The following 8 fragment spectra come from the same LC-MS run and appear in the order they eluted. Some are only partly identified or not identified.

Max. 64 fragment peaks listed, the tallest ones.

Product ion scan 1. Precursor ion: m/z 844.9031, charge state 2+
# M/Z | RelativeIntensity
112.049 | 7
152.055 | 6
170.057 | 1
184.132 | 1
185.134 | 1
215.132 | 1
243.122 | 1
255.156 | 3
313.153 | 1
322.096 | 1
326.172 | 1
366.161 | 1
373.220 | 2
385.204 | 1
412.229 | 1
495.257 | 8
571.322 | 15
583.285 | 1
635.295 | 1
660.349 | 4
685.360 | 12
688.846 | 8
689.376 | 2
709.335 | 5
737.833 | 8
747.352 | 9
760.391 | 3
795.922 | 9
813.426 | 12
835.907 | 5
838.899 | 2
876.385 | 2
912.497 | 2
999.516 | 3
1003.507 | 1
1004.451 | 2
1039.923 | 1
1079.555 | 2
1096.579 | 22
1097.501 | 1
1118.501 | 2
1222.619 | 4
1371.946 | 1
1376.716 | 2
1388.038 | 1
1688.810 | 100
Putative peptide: LTGPGS[Phospho]PSVQNPTPTR (confident)
Molecular formula: C68H114N21O27P | Mass error: -0.8 ppm | Share of listed intensity explained: 80%
Annotation:
y3	373.220
y5	571.322
y6	685.360
y7	813.426
y8	912.497
y9	999.516
y10	1096.579
y13++	709.335
y14++	737.833
b9	876.385
b10	1004.451
b11	1118.501
y10-NH3	1079.555
y12-H3PO4	1222.619
y13-H3PO4++	660.349
y14-H3PO4	1376.716
y14-H3PO4++	688.846
b6-H3PO4	495.257
prec-H3PO4++	795.922
prec-H2O++	835.907
prec	1688.810
int(NPT)	313.153

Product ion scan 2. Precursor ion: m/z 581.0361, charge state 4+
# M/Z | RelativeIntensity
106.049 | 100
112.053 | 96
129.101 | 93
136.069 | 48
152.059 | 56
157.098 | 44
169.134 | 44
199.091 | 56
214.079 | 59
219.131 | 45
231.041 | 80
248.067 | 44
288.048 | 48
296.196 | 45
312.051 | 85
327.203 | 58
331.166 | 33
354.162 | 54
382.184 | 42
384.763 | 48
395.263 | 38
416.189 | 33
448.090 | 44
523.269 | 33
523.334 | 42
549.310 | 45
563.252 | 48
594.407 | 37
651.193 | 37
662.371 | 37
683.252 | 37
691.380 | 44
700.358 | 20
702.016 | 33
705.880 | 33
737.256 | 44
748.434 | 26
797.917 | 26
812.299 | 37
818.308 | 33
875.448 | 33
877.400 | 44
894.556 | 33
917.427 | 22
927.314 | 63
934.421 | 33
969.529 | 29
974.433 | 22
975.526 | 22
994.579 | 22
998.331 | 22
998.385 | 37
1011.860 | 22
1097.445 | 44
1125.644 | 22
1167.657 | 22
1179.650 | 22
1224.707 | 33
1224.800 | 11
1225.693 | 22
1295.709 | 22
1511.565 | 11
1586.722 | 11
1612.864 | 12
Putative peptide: VGSSSGKPTKPVVVADC[Glutathione]GQLS (unlikely)
Annotation:
y1	106.049
y2	219.131
y5	812.299
y6	927.314
y8	1097.445
b2	157.098
b4	331.166
b8	700.358
b12	1125.644
b13	1224.707
a2	129.101
int(KPT)	327.203

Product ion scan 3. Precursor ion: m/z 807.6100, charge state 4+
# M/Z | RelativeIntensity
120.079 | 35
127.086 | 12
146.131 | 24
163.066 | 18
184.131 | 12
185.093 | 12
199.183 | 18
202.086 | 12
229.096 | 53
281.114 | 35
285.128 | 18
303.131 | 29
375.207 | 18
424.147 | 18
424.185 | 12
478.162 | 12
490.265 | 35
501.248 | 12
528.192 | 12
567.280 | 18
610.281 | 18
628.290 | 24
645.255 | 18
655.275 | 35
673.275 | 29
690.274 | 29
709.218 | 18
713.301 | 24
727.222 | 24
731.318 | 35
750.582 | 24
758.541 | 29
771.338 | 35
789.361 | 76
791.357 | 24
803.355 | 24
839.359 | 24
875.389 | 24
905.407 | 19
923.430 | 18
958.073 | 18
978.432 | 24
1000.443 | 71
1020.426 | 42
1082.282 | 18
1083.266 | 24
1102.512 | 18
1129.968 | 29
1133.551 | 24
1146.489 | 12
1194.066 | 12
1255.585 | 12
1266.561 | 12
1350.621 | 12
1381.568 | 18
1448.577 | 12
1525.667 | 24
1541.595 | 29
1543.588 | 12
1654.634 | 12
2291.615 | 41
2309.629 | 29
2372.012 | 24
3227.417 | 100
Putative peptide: GGNPDSNTLISDTTTVIC[Glutathione]LDDYHSLDR (possible)
Annotation:
y4	490.265
y7	905.407
y8	1020.426
y10	1541.595
y14++	978.432
y17++	1129.968
y18	2372.012
y18+++	791.357
y21++	1350.621
y24+++	1000.443
y24++++	750.582
b3	229.096
b5-NH3	424.147
b9-NH3	839.359
prec-NH3++++	803.355
prec	3227.417
int(SNT)	303.131
int(YHSL)	501.248
int(PDSNTL)	628.290

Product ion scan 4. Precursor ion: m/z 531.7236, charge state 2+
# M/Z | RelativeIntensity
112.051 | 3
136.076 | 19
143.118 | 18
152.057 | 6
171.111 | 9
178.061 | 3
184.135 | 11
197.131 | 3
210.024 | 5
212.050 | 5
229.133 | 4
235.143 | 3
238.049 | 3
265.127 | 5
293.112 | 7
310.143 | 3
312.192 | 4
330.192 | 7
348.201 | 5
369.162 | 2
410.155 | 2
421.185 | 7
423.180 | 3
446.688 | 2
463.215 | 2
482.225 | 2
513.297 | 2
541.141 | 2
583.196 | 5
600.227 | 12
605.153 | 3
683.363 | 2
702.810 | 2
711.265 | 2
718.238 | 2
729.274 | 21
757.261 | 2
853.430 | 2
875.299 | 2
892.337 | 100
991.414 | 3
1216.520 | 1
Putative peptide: no confident match

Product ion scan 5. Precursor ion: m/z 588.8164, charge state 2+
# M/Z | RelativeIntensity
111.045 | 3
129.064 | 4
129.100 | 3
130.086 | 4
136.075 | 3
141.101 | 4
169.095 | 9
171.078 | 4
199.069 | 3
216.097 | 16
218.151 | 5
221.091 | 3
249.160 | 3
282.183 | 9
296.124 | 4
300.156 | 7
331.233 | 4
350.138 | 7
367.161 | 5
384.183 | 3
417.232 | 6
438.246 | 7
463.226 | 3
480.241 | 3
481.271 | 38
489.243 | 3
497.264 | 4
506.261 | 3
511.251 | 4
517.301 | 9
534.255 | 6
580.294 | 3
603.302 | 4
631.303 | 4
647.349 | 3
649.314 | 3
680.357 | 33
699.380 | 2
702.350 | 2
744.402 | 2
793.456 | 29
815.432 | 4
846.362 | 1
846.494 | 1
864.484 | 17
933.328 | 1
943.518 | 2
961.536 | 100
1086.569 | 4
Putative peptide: TNPALYGELAK (confident)
Molecular formula: C53H85N13O17 | Mass error: -0.3 ppm | Share of listed intensity explained: 80% | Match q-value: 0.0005
Annotation:
y2	218.151
y3	331.233
y5	517.301
y6	680.357
y7	793.456
y8	864.484
y9	961.536
y9++	481.271
b2	216.097
b4	384.183
b5	497.264
y1-H2O	129.100
y1-NH3	130.086
y9-H2O	943.518
b2-NH3	199.069
b3-NH3	296.124
b4-NH3	367.161
b5-NH3	480.241
prec-NH3++	580.294
int(PA-CO)	141.101
int(PA)	169.095
int(YG)	221.091
int(PAL)	282.183
int(GEL)	300.156
int(PALYGE)	631.303
imm Y	136.075

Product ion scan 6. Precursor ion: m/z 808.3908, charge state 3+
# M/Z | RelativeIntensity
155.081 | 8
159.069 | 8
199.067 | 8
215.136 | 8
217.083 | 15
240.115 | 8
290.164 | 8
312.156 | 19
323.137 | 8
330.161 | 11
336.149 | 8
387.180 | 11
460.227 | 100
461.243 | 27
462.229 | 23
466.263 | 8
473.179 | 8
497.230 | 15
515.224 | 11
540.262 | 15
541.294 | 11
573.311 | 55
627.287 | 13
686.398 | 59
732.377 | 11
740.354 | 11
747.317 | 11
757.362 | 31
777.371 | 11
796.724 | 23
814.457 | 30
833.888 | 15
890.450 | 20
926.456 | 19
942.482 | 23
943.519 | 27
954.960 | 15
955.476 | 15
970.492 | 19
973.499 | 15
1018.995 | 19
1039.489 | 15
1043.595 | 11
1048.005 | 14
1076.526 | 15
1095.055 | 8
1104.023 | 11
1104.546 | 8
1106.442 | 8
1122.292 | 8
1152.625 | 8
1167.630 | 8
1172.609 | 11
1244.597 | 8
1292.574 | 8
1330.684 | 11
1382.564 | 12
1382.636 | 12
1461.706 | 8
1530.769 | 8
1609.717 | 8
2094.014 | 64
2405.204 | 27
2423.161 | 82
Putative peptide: DTLGQEINVTC[Carbamidomethyl]EVQQLLGNNR and a sodium ion in place of a proton (+21.982 Da), position not fixed by the fragments (probable)
Annotation:
y4	460.227
y5	573.311
y6	686.398
y7	814.457
y14++	833.888
y15++	890.450
y16++	954.960
y17++	1018.995
y18	2094.014
b2	217.083
b3	330.161
b4	387.180
b7	757.362
b9	970.492
b12	1382.564
b14	1609.717
y19-H2O++	1095.055
b2-H2O	199.067
b3-H2O	312.156
b5-H2O	497.230
b7-NH3	740.354
prec	2423.161

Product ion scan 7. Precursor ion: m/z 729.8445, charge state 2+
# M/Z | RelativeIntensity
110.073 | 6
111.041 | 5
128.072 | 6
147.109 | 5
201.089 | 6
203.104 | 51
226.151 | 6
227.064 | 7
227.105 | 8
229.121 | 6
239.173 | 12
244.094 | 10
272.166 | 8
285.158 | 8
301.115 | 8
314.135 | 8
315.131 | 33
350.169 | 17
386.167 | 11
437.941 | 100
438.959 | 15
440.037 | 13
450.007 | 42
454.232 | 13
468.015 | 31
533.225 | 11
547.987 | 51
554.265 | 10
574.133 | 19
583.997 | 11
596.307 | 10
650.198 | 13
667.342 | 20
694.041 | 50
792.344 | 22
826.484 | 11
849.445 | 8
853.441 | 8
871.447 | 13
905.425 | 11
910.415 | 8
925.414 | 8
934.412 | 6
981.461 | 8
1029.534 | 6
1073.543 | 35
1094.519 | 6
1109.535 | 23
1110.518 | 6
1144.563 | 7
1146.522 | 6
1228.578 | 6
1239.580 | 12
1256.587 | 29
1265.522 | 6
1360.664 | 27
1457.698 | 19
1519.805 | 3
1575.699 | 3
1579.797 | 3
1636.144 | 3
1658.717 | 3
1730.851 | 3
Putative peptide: NEAAPAIGDAAQFPS (confident)
Molecular formula: C63H95N17O23 | Mass error: -2.9 ppm | Share of listed intensity explained: 35% | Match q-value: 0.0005
Annotation:
y2	203.104
y3	350.169
y8	792.344
y9	905.425
y11	1073.543
y12	1144.563
b2	244.094
b3	315.131
b4	386.167
b6	554.265
b7	667.342
b10	910.415
b11	981.461
b12	1109.535
b13	1256.587
b2-NH3	227.064
b13-NH3	1239.580
int(PAIGD)	454.232

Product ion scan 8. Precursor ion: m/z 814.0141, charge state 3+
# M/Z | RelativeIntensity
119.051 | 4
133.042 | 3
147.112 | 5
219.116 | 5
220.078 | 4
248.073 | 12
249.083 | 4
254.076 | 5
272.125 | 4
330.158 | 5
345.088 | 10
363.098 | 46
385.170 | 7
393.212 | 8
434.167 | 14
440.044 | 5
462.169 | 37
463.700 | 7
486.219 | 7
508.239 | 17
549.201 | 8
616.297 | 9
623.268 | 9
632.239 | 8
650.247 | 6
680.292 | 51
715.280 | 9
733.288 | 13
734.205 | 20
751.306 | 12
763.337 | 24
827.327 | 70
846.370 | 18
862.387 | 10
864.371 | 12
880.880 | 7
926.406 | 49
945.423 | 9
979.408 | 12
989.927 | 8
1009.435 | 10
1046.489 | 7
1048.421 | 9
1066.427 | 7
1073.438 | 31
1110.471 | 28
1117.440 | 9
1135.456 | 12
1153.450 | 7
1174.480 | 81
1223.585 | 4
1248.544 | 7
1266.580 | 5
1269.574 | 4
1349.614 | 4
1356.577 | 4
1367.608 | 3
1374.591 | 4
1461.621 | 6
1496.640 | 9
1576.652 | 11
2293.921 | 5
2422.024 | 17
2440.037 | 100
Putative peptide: C[Carbamidomethyl]SDVSTTIDSSLTMVM[Dioxidation]GDDM[Oxidation]VK (possible); alternatively C[Carbamidomethyl]SDVSTTIDSSLTM[Dioxidation]VMGDDM[Oxidation]VK (possible)
Annotation for the leading candidate:
y1	147.112
y3	393.212
y4	508.239
y5	623.268
y6	680.292
y9	1073.438
y10	1174.480
y12	1374.591
y13	1461.621
y14	1576.652
y18++	989.927
b2	248.073
b3	363.098
b4	462.169
b5	549.201
b6	650.247
b7	751.306
b8	864.371
b9	979.408
b10	1066.427
b11	1153.450
b13	1367.608
b21	2293.921
y6-CH4SO	616.297
y9-CH4SO	1009.435
y11-H2O	1269.574
y12-H2O	1356.577
b3-H2O	345.088
b6-H2O	632.239
b7-H2O	733.288
b8-H2O	846.370
b10-H2O	1048.421
b11-H2O	1135.456
b12-H2O	1248.544
b13-H2O	1349.614
a1	133.042
a2	220.078
a4	434.167
prec	2440.037

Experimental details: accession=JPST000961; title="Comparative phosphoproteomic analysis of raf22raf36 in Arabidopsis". The biological material was derived from Arabidopsis thaliana. Proteins were digested with trypsin. Mass spectrometer used: TripleTOF 5600.